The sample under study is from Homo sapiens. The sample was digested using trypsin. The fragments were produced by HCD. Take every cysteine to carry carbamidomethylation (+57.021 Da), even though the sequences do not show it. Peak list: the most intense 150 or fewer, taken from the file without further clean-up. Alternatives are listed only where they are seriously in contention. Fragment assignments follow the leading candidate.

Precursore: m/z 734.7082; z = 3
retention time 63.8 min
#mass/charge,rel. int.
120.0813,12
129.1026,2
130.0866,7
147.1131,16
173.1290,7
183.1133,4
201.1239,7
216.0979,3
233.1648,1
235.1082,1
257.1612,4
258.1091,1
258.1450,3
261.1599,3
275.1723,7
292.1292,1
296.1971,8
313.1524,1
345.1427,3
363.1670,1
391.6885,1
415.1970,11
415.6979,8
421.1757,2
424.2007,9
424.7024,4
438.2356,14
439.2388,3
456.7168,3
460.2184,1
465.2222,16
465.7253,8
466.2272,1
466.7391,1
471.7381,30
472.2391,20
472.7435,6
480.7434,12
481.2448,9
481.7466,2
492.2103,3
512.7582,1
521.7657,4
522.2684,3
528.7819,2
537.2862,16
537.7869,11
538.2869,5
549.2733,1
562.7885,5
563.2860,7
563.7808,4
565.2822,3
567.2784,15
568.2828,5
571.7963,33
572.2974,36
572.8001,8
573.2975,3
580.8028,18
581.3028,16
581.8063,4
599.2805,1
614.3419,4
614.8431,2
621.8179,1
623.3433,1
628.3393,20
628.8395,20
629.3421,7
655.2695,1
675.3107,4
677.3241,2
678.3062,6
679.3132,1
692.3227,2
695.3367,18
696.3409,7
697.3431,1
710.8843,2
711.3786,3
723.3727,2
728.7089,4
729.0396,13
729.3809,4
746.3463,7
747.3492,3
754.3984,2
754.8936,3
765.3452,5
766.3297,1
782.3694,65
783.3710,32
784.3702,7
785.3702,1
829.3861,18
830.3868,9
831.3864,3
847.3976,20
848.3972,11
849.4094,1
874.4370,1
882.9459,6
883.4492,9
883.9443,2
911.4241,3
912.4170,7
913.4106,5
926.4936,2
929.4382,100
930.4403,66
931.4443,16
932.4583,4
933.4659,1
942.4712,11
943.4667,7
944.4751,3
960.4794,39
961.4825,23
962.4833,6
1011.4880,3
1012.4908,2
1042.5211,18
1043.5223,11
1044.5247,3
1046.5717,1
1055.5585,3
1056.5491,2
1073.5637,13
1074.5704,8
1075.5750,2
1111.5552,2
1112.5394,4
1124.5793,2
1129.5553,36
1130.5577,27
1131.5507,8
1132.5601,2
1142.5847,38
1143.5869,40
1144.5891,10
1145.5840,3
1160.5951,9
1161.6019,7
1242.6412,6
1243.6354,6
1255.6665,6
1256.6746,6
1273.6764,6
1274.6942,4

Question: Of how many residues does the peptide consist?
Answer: Its length is 19 residues.

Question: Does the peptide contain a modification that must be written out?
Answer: No, there is none to report.

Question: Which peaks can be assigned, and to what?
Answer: 147.1131 y1, 275.1723 y2, 438.2356 y3, 567.2784 y4, 695.3367 y5, 782.3694 y6, 391.6885 y6^2+, 929.4382 y7, 465.2222 y7^2+, 1042.5211 y8, 521.7657 y8^2+, 1129.5553 y9, 565.2822 y9^2+, 1242.6412 y10, 621.8179 y10^2+, 460.2184 b4, 675.3107 b6, 746.3463 b7, 847.3976 b8, 960.4794 b9, 1073.5637 b10, 1160.5951 b11, 1273.6764 b12, 129.1026 y1-18, 130.0866 y1-17, 257.1612 y2-18, 258.1450 y2-17, 549.2733 y4-18, 677.3241 y5-18, 678.3062 y5-17, 765.3452 y6-17, 911.4241 y7-18, 912.4170 y7-17, 512.7582 y8-18^2+, 829.3861 b8-18, 942.4712 b9-18, 1055.5585 b10-18, 1142.5847 b11-18, 1255.6665 b12-18, 728.7089 prec-18^3+, 729.0396 prec-17^3+, 173.1290 internal-LS-28, 183.1133 internal-LS-18, 201.1239 internal-LS, 216.0979 internal-SQ, 233.1648 internal-IF-28, 235.1082 internal-FS, 258.1091 internal-QE, 261.1599 internal-IF, 292.1292 internal-YQ, 313.1524 internal-PSQ, 345.1427 internal-SQE, 363.1670 internal-FSQ, 415.1970 internal-QSQA, 421.1757 internal-QEY, 492.2103 internal-FSQE, 599.2805 internal-PSQSQA, 120.0813 immonium F, 439.2388 y3 isotope, 465.7253 y7^2+ isotope, 466.2272 y7^2+ 2nd isotope, 522.2684 y8^2+ isotope, 568.2828 y4 isotope, 679.3132 y5-17 isotope, 696.3409 y5 isotope, 697.3431 y5 2nd isotope, 747.3492 b7 isotope, 783.3710 y6 isotope, 784.3702 y6 2nd isotope, 785.3702 y6 3rd isotope, 830.3868 b8-18 isotope, 831.3864 b8-18 2nd isotope, 848.3972 b8 isotope, 930.4403 y7 isotope, 931.4443 y7 2nd isotope, 943.4667 b9-18 isotope, 944.4751 b9-18 2nd isotope, 961.4825 b9 isotope, 962.4833 b9 2nd isotope, 1043.5223 y8 isotope, 1044.5247 y8 2nd isotope, 1074.5704 b10 isotope, 1075.5750 b10 2nd isotope, 1130.5577 y9 isotope, 1143.5869 b11-18 isotope, 1144.5891 b11-18 2nd isotope, 1145.5840 b11-18 3rd isotope, 1161.6019 b11 isotope, 1243.6354 y10 isotope, 1256.6746 b12-18 isotope

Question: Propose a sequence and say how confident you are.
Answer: FPSQSQATLLSIFSQEYQK
Est. probability: 98%

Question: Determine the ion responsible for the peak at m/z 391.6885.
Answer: You are looking at y6^2+ at m/z 391.6885, which corresponds to the last 6 residues (SQEYQK), charge 2+.

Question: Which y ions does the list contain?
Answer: y1, y2, y3, y4, y5, y6, y7, y8, y9 and y10.